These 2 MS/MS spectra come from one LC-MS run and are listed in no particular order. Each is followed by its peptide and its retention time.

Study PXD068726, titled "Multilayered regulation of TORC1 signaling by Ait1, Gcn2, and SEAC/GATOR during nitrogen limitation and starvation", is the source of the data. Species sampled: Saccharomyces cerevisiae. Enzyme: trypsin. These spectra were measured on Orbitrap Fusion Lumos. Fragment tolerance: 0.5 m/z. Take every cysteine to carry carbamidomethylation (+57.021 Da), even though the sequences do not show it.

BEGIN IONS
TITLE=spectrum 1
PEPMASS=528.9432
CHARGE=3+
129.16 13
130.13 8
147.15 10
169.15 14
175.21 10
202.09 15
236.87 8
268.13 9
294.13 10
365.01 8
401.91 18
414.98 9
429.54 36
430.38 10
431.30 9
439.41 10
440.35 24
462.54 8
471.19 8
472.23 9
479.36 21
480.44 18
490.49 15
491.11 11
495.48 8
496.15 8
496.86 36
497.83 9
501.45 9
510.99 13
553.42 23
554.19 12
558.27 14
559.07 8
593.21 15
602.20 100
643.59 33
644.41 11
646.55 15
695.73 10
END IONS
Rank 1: SNT(ph)PLLGGRHPLSR - very likely
Labelled peaks:
| m/z | ion |
|---|---|
| 175.21 | y1 |
| 202.09 | b2 |
| 236.87 | y4^2 |
| 294.13 | y8^3 |
| 365.01 | b3-18 |
| 401.91 | b8-18^2 or y11^3 |
| 429.54 | y12-98^3 |
| 440.35 | y8^2 |
| 471.19 | b13^3 |
| 472.23 | y4 |
| 495.48 | b5-98 |
| 553.42 | y10^2 |
| 593.21 | b5 |
| 602.20 | y11^2 |
| 643.59 | y12-98^2 |
RT: 69.5 min

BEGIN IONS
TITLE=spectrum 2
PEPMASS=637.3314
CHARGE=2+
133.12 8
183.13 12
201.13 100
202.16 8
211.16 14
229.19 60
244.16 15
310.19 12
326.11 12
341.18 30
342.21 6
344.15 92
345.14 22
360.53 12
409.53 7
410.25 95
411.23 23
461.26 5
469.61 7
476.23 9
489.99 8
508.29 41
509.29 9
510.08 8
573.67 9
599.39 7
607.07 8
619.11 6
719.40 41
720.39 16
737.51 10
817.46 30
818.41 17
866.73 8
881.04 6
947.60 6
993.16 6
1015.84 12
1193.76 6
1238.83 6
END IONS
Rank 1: DLDIPLVPS(ph)PK - near certain
Labelled peaks:
| m/z | ion |
|---|---|
| 201.13 | a2 |
| 211.16 | b2-18 |
| 229.19 | b2 |
| 244.16 | y2 |
| 326.11 | b3-18 |
| 344.15 | b3 |
| 360.53 | y7-98^2 or y6^2 |
| 409.53 | y7^2 |
| 410.25 | y4-98 |
| 411.23 | y3 |
| 508.29 | y4 |
| 719.40 | y7-98 |
| 720.39 | y6 |
| 817.46 | y7 |
| 818.41 | y7 iso1 |
| 947.60 | y9-98 |
RT: 140.5 min